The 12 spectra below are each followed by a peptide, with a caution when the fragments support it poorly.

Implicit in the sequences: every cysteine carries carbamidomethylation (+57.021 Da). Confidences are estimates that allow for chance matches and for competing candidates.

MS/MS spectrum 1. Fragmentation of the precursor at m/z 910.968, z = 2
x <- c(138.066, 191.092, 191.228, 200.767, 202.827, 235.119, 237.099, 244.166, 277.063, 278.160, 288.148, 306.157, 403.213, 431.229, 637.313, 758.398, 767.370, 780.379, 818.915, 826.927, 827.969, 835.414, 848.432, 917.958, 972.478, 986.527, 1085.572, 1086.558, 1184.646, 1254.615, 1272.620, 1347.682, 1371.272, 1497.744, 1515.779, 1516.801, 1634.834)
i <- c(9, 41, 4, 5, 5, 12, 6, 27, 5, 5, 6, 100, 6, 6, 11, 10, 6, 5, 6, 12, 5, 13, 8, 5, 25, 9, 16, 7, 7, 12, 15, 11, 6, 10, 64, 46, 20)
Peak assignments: no assignments
Suggested sequence: no reliable match

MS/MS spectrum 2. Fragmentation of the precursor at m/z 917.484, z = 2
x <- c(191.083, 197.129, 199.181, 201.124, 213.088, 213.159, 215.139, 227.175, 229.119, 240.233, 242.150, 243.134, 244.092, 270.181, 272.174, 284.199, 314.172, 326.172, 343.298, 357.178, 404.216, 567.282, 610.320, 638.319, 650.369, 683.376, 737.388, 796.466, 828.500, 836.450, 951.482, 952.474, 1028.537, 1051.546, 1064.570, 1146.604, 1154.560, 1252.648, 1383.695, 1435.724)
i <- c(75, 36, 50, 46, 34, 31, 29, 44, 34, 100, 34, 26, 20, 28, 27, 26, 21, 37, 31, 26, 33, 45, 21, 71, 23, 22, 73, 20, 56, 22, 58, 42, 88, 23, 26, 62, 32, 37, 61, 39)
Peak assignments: no assignments
Suggested sequence: no reliable match

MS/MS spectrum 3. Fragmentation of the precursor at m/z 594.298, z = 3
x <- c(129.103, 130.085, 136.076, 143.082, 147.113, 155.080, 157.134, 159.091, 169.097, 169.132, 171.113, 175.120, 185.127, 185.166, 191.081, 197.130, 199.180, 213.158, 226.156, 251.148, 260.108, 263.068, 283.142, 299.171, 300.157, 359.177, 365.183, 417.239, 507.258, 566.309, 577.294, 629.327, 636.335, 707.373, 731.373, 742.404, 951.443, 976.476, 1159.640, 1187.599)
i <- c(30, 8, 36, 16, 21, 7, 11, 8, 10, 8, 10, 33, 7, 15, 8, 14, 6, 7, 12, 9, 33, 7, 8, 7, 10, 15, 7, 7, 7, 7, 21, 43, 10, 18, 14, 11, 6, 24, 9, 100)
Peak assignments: no assignments
Suggested sequence: no reliable match

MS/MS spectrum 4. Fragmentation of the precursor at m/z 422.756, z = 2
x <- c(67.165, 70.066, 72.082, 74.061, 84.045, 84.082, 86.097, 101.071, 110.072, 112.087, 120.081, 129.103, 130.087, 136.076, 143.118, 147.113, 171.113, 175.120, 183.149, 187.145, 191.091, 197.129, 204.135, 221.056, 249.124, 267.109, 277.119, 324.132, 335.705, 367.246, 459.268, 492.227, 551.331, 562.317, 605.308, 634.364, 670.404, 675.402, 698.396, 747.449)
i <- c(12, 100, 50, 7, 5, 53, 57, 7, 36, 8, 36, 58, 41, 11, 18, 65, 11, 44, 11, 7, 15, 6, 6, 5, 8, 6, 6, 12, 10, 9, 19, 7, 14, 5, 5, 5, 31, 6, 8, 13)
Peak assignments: no assignments
Suggested sequence: none found

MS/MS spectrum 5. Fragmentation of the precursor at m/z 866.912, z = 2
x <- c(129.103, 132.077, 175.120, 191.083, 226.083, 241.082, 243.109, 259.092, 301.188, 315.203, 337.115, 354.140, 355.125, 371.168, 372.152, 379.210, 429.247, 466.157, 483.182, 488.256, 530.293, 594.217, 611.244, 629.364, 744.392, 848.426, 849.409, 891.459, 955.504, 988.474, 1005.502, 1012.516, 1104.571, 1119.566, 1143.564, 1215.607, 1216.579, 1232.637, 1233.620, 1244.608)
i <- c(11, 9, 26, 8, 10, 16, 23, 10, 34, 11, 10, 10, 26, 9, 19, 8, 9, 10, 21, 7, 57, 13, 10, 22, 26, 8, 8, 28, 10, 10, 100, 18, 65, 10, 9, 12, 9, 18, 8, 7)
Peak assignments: no assignments
Suggested sequence: unidentified

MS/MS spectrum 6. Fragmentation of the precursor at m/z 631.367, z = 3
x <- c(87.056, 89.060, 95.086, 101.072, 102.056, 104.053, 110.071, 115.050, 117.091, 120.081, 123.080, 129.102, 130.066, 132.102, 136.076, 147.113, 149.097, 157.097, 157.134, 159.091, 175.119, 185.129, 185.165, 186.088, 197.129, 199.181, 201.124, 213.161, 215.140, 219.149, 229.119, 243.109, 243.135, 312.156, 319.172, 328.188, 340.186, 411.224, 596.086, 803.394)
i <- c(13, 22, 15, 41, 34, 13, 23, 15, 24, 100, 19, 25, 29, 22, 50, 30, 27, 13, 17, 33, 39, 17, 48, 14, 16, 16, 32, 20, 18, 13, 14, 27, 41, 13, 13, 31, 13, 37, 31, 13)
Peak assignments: no assignments
Suggested sequence: none found

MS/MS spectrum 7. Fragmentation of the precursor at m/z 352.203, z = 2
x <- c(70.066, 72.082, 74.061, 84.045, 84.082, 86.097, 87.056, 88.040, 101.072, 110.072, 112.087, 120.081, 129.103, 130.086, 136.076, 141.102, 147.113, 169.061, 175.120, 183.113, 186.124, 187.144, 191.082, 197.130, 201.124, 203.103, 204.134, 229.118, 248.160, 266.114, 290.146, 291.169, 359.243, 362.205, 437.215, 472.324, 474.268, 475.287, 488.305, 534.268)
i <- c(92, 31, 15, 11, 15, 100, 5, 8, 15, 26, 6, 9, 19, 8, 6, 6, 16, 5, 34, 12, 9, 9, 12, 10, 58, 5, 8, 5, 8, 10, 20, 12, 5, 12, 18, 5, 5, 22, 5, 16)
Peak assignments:
147.113,y1
204.134,y2
291.169,y3
362.205,y4
475.287,y5
229.118,b2
129.103,y1-18
130.086,y1-17
186.124,y2-18
88.040,a1
201.124,a2
84.082,immonium K-17
86.097,immonium L/I
Suggested sequence: DLLASGK, 0.85

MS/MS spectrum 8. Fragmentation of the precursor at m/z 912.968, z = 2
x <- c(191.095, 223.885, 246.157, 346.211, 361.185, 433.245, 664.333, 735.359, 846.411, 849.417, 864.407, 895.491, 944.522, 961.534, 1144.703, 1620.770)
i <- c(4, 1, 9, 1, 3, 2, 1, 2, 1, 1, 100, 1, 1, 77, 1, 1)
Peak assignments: no assignments
Suggested sequence: unassigned

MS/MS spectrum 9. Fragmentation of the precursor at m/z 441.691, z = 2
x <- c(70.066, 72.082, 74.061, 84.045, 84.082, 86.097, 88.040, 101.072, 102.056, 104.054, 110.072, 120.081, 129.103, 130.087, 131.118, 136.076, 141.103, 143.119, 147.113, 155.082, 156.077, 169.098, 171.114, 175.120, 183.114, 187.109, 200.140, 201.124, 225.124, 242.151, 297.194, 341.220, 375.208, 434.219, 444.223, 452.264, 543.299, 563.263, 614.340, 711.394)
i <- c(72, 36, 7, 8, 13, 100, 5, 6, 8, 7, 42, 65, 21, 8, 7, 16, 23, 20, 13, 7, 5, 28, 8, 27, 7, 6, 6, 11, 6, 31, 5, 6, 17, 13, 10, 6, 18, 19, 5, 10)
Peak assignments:
175.120,y1
434.219,y3
563.263,y4
88.040,a1
72.082,immonium V
84.045,immonium E-18
102.056,immonium E
120.081,immonium F
Suggested sequence: DGFEVCR, 0.60

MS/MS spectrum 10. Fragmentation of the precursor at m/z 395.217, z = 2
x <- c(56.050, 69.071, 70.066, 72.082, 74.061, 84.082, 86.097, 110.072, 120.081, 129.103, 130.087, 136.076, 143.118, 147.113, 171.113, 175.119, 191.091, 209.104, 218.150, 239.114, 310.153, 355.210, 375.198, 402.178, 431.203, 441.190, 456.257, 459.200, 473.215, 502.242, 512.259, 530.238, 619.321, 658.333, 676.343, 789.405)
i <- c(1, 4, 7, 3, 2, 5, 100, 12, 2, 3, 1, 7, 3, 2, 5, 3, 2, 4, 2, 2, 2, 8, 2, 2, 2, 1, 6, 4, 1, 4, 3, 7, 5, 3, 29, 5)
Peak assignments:
147.113,y1
218.150,y2
355.210,y3
456.257,y4
619.321,y5
676.343,y6
171.113,b2
129.103,y1-18
130.087,y1-17
658.333,y6-18
143.118,a2
209.104,int. HA
239.114,int. TH
310.153,int. THA
402.178,int. YTH
459.200,int. GYTH
473.215,int. YTHA
74.061,immonium T
84.082,immonium K-17
86.097,immonium L/I
110.072,immonium H
136.076,immonium Y
Suggested sequence: IGYTHAK, 0.95

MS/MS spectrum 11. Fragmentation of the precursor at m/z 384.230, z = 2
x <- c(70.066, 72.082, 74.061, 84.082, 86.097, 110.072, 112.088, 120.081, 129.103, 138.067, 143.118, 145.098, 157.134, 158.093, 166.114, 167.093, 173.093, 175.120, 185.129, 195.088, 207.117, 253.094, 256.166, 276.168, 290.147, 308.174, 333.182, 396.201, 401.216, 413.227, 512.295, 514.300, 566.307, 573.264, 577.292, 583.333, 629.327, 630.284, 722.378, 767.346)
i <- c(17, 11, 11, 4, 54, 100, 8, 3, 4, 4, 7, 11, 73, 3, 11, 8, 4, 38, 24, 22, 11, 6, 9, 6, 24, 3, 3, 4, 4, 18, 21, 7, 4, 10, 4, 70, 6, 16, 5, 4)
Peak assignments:
175.120,y1
276.168,y2
413.227,y3
512.295,y4
583.333,y5
185.129,b2
256.166,b3
158.093,y1-17
396.201,y3-17
566.307,y5-17
157.134,a2
308.174,int. AVH
72.082,immonium V
74.061,immonium T
86.097,immonium L/I
110.072,immonium H
112.088,immonium R-17
Suggested sequence: AIAVHTR, 0.85

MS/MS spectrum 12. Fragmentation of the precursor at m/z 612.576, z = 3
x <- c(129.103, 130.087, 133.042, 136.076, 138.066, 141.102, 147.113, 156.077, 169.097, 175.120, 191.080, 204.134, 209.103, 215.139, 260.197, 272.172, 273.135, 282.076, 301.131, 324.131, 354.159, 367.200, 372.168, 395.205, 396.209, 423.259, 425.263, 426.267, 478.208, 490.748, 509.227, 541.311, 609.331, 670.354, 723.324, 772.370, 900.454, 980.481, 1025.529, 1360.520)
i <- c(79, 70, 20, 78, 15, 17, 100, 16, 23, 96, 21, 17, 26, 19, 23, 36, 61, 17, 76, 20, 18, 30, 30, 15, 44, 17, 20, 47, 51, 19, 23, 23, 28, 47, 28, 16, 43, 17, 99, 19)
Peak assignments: no assignments
Suggested sequence: none found

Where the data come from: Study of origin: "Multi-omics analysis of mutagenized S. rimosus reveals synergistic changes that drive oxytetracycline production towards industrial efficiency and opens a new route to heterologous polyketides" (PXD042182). The sample comes from Streptomyces rimosus subsp. rimosus. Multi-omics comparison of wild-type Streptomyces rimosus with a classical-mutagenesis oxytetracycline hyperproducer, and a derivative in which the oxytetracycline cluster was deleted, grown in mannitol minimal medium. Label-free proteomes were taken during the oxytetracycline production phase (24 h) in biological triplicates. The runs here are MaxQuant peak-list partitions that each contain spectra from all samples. Digest: trypsin. The spectra were recorded on Q Exactive HF. Peaks come from MaxQuant's processed lists, in which most multiply charged fragments are given as 1+.